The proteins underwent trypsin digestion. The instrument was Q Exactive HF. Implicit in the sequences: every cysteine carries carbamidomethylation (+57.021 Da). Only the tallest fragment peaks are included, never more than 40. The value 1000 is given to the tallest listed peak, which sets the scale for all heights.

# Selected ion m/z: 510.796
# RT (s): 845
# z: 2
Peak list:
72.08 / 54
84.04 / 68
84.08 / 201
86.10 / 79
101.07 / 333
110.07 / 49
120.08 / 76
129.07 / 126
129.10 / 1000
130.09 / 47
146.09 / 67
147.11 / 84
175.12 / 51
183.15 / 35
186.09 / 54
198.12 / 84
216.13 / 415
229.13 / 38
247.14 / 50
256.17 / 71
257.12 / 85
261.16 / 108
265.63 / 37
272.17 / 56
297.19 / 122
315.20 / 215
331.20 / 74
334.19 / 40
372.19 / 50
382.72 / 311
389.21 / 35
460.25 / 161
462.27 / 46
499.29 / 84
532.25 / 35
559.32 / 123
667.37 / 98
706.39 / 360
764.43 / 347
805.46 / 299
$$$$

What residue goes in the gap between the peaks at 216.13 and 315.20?
The gap comes to 99.07. The residue that fits is valine (V), residue mass 99.07.

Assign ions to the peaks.
mz,ion
147.11,y1 +K
261.16,y2 +N
389.21,y3 +Q
460.25,y4 +A
559.32,y5 +V
706.39,y6 +F
805.46,y7 +V
216.13,b2 +SK
315.20,b3 +V
462.27,b4 +F
129.10,y1-H2O
130.09,y1-NH3
372.19,y3-NH3
198.12,b2-H2O
297.19,b3-H2O
272.17,b5-H2O++
247.14,internal VF
72.08,imm. V
84.04,imm. Q-NH3
84.08,imm. K-NH3
101.07,imm. Q
120.08,imm. F

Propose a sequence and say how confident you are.
* SKVFVAQNK: 99%
Likely co-fragmented peptide: AGQPPAPAPSK (2+, m/z 510.78): b2 129.07, b3 257.12, y3 331.20, y5 499.29, y7 667.37, y8 764.43